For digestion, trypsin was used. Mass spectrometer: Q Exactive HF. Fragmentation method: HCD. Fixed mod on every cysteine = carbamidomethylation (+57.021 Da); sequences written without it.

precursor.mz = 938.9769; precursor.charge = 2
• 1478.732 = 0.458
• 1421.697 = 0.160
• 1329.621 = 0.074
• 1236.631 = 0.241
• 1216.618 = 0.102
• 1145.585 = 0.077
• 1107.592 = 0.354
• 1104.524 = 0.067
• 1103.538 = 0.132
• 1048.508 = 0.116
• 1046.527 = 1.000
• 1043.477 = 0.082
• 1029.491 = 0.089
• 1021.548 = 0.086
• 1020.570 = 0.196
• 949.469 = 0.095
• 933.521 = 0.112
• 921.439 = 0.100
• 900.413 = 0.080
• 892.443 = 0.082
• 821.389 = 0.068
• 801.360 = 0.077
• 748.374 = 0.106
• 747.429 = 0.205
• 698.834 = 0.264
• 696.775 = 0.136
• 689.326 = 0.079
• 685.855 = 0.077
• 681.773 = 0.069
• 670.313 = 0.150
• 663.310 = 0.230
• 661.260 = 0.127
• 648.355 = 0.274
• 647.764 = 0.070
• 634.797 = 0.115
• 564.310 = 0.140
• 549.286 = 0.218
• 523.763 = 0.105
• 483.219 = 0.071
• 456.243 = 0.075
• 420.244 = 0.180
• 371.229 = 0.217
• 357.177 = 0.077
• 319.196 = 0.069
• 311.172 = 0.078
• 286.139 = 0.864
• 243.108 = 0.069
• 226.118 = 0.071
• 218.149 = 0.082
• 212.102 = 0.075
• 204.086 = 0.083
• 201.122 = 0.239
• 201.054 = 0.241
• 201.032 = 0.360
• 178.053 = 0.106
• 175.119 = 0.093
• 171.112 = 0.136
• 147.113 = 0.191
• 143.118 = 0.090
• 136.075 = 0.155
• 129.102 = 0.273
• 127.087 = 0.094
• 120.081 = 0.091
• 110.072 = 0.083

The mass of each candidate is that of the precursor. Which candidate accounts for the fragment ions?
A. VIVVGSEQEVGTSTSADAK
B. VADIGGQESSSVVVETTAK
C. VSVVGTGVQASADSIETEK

Final answer: B, VADIGGQESSSVVVETTAK. Looking at matched b and y ions, we get 2 for A, 15 for B and 3 for C.

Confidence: 0.99
Peak labels: 286.139 [b(3)], 1478.732 [y(15)], 1107.592 [y(11)], 648.355 [y(6)], 129.102 [y(1)-H2O], 1236.631 [y(12)], 201.122 [y(2)-NH3], 549.286 [y(5)], 747.429 [y(7)], 147.113 [y(1)], 420.244 [y(4)], 1421.697 [y(14)], 171.112 [b(2)], 933.521 [y(9)], 143.118 [a(2)], 218.149 [y(2)], 357.177 [internal ADIG], 456.243 [b(5)], 319.196 [y(3)], 243.108 [internal GGQ]